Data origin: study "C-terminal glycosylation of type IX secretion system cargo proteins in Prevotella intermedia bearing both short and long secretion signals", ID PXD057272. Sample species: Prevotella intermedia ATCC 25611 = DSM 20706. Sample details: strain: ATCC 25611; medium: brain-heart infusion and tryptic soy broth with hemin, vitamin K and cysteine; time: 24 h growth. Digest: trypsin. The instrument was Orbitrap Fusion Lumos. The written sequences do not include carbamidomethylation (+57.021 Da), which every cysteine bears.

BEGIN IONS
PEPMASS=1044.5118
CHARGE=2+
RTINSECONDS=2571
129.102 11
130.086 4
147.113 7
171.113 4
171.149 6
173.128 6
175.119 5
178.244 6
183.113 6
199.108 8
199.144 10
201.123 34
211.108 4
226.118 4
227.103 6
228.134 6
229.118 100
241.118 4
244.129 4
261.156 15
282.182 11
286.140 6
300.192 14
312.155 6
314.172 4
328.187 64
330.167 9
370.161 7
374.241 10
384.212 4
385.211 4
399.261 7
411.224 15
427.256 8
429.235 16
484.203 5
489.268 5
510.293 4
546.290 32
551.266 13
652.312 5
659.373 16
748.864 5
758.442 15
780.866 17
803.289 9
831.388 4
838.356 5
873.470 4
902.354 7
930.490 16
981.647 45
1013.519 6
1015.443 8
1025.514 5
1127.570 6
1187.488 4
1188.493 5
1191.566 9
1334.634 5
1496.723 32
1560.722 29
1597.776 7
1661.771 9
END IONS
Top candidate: VEVVTPEE(+14.02)NM(+15.99)GDVIGDLNK
Confidence: moderate
Other possibilities: VEVVTPE(+14.02)ENM(+15.99)GDVIGDLNK - very weak
Protein: Elongation factor G (fusA, A0A0S3UJJ2)
Species: Prevotella intermedia
Measured neutral mass: 2087.009 Da
Identified fragments (top candidate):
147.113  y1
261.156  y2
374.241  y3
489.268  y4
546.290  y5
659.373  y6
758.442  y7
873.470  y8
930.490  y9
1191.566  y11
1334.634  y12
1560.722  y14
780.866  y14++
1661.771  y15
831.388  y15++
229.118  b2
328.187  b3
427.256  b4
129.102  y1-H2O
130.086  y1-NH3
244.129  y2-NH3
1127.570  y11-CH4SO
1496.723  y14-CH4SO
748.864  y14-CH4SO++
1597.776  y15-CH4SO
211.108  b2-H2O
510.293  b5-H2O
201.123  a2
300.192  a3
399.261  a4
171.113  int(IG)
171.149  int(VV-CO)
199.108  int(TP)
199.144  int(VV)
227.103  int(PE)
228.134  int(LN)
286.140  int(IGD)
370.161  int(PEE(+14.02))
385.211  int(GDVI)
429.235  int(EVVT)
484.203  int(PEE(+14.02)N)